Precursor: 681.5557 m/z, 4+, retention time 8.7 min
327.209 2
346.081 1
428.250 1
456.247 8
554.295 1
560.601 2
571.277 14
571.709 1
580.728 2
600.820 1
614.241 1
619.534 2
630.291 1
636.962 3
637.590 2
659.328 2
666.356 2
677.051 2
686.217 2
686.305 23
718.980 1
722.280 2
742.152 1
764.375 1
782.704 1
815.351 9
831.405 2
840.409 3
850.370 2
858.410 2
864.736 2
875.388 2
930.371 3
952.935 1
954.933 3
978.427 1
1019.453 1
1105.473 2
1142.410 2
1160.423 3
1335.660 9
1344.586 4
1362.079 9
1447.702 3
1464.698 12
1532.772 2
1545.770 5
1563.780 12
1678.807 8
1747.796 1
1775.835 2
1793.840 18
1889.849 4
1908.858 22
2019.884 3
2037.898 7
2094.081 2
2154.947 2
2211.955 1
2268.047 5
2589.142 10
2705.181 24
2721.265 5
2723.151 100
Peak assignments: [(722.28, "y6"), (850.37, "y7 +K"), (978.43, "y8 +Q"), (1335.66, "y11 +TKK"), (1464.70, "y12 +E"), (1563.78, "y13 +V"), (1678.81, "y14 +D"), (1793.84, "y15 +D"), (1908.86, "y16 +D"), (954.93, "y16++"), (636.96, "y16+++"), (2037.90, "y17 +E"), (1019.45, "y17++"), (327.21, "b3 +RVA"), (456.25, "b4 +E"), (571.28, "b5 +D"), (686.31, "b6 +D"), (815.35, "b7 +E"), (930.37, "b8 +D"), (1160.42, "b10 +DD"), (580.73, "b10++"), (782.70, "b20+++"), (659.33, "y11-H2O++"), (1447.70, "y12-NH3"), (1545.77, "y13-H2O"), (831.41, "y14-NH3++"), (1775.84, "y15-H2O"), (2019.88, "y17-H2O"), (1142.41, "b10-H2O"), (571.71, "b10-H2O++"), (677.05, "precursor-H2O++++"), (346.08, "int DDD")]
Top hit: RVAEDDEDDDVETKKQKKTDEDD, confident
Mass error: -4.3 ppm
Explained intensity: 49%
Backbone bonds with an ion: 14 of 22
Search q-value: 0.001
Precursor neutral mass: 2722.194 Da
Order not fixed by the main ion series: R1-A3, T13-K15, K18-D20, E21-D23

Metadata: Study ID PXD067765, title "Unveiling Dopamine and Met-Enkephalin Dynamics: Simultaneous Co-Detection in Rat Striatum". Sample from Rattus norvegicus. Fast-scan cyclic voltammetry at carbon microelectrodes was used to co-detect dopamine and met-enkephalin release in rat striatal slices under electrical stimulation of varying parameters. Peptides released from slices were captured on C18 microbeads and analysed by mass spectrometry to validate the enkephalin signals. Experimental condition: material: striatal slice releasate; extract: C18 microbead capture. Data were acquired on peptides that had not been treated with a protease. The instrument used was timsTOF Pro 2.